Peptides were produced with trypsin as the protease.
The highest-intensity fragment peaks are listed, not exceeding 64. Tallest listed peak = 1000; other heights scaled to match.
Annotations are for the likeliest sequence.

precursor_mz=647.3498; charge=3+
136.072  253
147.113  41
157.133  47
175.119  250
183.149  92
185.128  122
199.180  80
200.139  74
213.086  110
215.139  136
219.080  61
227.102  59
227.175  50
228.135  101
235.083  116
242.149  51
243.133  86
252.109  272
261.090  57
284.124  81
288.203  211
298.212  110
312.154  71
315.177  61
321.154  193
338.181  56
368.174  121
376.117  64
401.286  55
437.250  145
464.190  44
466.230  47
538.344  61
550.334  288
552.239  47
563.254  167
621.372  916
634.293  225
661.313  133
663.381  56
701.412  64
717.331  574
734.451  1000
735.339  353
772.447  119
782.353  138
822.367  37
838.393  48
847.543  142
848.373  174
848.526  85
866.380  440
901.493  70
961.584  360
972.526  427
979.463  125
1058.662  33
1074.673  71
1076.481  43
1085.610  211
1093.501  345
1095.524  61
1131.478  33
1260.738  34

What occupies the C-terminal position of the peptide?
R = arginine.

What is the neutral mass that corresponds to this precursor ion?
Take the m/z, subtract 1.00728, multiply what remains by 3, and you get 1939.028 Da.

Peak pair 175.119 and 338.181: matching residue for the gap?
Between the peaks lies a gap of 163.062, matching tyrosine (Y), for which the residue mass is 163.063.

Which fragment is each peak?
  157.13 int. LA-CO
  175.12 y1
  185.13 int. LA
  199.18 int. IL-CO
  200.14 int. LN-CO
  213.09 int. PD
  227.18 int. IL
  228.14 int. LN
  235.08 b2-NH3
  252.11 b2
  298.21 int. ILA
  312.15 int. PDV
  321.15 y2-NH3
  338.18 y2
  368.17 b7^2+
  437.25 y3
  464.19 b4
  550.33 y4
  563.25 b5
  621.37 y5
  634.29 b6
  717.33 b7-H2O
  734.45 y6
  735.34 b7
  847.54 y7
  848.37 b8-H2O
  866.38 b8
  961.58 y8
  979.46 b9
  1074.67 y9
  1076.48 b10-NH3
  1093.50 b10

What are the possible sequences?
- NHPDVATMLNILALVYR	very strong, 99%

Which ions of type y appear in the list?
y1, y2, y3, y4, y5, y6, y7, y8 and y9.

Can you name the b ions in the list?
b2, b4, b5, b6, b7, b8, b9 and b10.

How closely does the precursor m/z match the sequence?
The computed m/z is 647.3523; the error is therefore -3.8 ppm.

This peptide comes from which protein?
Kinesin light chain (A0A5K4E7T8), residues 251 to 267; the same sequence is also encoded elsewhere (other genes: 1).